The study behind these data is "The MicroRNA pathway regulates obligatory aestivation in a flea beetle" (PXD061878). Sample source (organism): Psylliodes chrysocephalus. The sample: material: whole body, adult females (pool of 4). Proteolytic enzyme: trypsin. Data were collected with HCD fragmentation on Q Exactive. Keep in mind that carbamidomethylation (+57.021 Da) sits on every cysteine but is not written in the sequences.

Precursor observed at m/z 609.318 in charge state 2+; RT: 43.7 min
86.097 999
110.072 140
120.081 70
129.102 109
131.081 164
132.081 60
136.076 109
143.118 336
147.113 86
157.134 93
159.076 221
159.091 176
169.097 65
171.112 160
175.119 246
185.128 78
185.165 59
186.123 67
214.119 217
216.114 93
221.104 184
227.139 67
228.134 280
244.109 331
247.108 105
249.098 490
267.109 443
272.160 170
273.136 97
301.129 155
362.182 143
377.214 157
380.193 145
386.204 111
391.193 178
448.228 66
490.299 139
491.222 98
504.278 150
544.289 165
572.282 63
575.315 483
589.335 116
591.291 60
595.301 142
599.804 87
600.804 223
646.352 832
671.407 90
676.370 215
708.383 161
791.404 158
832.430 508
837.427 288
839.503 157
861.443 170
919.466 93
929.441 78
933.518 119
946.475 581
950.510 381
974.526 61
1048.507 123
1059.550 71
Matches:
1. SAINWAALSER, probability 0.99
Mods: none
Elemental formula: C53H84N16O17
Intensity explained: 49%
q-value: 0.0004
Organism: Psylliodes chrysocephalus
Observed mass: 1216.621 Da
Ions assigned:
imm. L/I	86.097
a2	131.081
AI-28 internal	157.134
b2	159.076
imm. W	159.091
y1	175.119
AI internal	185.128
IN internal	228.134
b3	272.160
NW-28 internal	273.136
NW internal	301.129
b4	386.204
y3	391.193
y4	504.278
a5	544.289
b5	572.282
y5	575.315
precursor-17^2	600.804
y6	646.352
y7	832.430
y8-17	929.441
y8	946.475
y9	1059.550